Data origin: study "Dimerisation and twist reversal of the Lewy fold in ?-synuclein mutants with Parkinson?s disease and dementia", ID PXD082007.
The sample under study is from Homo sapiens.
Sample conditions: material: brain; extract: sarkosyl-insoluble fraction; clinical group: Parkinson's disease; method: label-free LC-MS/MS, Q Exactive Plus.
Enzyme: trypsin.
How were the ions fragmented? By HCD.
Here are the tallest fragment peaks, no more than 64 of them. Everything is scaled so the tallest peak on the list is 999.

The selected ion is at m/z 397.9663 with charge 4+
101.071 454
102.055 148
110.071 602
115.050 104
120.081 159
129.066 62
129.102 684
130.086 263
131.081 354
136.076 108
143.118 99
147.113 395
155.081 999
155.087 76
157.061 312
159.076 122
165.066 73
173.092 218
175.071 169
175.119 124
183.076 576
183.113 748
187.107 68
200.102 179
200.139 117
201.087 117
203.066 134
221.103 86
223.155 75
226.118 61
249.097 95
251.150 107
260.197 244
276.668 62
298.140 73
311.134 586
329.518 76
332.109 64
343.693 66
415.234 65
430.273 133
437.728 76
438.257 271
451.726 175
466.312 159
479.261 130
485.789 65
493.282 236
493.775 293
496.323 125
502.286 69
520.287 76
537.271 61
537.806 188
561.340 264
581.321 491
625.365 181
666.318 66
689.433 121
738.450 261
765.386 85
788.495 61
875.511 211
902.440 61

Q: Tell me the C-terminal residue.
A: Lysine [K].

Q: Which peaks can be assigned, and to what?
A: 147.113 (y1 +K) | 260.197 (y2 +L) | 496.323 (y4 +VH) | 625.365 (y5 +E) | 738.450 (y6 +L) | 875.511 (y7 +H) | 438.257 (y7++) | 502.286 (y8++ +Q) | 537.806 (y9++ +A) | 581.321 (y10++ +S) | 201.087 (b2 +EA) | 129.102 (y1-H2O) | 130.086 (y1-NH3) | 493.282 (y8-H2O++) | 493.775 (y8-NH3++) | 183.076 (b2-H2O) | 311.134 (b3-H2O) | 102.055 (a1) | 173.092 (a2) | 131.081 (internal-SA-CO) | 159.076 (internal-SA) | 187.107 (internal-VS) | 200.102 (internal-AQ) | 223.155 (internal-HL-CO) | 251.150 (internal-HL) | 479.261 (internal-HLEV) | 101.071 (Q immonium) | 110.071 (H immonium)

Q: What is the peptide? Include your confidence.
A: EAQVSAQHLEVHLK (99%)

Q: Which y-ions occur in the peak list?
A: y1, y2, y4, y5, y6, y7, y8, y9 and y10.

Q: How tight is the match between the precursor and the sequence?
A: Theoretical m/z 397.9665; mass error -0.5 ppm.

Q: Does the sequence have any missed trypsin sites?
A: None present.